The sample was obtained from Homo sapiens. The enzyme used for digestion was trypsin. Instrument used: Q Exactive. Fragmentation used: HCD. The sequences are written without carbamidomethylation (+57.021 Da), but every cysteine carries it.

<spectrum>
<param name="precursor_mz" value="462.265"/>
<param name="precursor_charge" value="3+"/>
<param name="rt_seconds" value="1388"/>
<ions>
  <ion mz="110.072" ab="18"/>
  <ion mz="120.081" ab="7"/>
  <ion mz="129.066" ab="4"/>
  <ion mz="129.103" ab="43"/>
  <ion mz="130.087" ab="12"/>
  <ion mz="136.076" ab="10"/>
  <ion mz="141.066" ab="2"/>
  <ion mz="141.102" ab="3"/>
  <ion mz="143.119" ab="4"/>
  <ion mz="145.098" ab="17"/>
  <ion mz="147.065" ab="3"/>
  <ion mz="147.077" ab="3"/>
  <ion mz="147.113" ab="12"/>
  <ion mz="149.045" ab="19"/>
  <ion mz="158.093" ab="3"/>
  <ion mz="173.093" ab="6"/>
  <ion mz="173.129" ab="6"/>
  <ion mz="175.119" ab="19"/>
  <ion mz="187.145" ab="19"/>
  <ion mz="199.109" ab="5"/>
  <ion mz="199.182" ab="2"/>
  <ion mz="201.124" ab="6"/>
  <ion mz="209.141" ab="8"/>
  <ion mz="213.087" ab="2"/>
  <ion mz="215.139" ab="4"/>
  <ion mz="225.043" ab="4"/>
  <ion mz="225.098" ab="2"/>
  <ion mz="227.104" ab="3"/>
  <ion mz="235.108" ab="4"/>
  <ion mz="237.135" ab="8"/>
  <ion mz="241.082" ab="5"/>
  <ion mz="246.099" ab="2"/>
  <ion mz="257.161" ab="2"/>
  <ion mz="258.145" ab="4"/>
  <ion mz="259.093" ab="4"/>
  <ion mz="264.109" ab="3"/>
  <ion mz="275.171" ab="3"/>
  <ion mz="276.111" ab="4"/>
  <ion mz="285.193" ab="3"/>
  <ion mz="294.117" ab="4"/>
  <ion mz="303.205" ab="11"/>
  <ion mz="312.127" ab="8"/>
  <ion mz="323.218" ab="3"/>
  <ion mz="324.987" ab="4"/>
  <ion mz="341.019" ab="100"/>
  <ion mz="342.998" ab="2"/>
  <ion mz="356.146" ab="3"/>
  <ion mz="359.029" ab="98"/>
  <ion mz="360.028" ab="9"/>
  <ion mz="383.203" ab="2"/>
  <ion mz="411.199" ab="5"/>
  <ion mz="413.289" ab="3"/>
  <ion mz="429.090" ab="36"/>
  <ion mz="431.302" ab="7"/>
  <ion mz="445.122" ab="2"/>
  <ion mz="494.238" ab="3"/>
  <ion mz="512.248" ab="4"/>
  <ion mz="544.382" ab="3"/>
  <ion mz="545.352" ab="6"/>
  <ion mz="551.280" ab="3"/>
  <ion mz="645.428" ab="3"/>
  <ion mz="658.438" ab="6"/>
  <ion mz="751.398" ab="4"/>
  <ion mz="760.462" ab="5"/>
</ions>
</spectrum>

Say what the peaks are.
110.072 [immonium H], 129.103 [y1-H2O], 130.087 [y1-NH3], 147.077 [a2], 147.113 [y1], 285.193 [y3-H2O], 294.117 [b3-H2O], 303.205 [y3], 312.127 [b3], 323.218 [y6++], 383.203 [a4], 411.199 [b4], 413.289 [y4-H2O], 431.302 [y4], 494.238 [b5-H2O], 512.248 [b5], 544.382 [y5], 645.428 [y6], 760.462 [y7]

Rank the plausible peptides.
SSHVTIDTLKGVK
Probability: 0.99
Alternatives: none

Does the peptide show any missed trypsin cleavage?
1, C-terminal to K10.

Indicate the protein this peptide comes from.
Melanotransferrin (MELTF, P08582), residues 116 to 128.

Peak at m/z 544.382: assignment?
The ion at m/z 544.382 is y5, corresponding to the last 5 residues (LKGVK), charge 1+.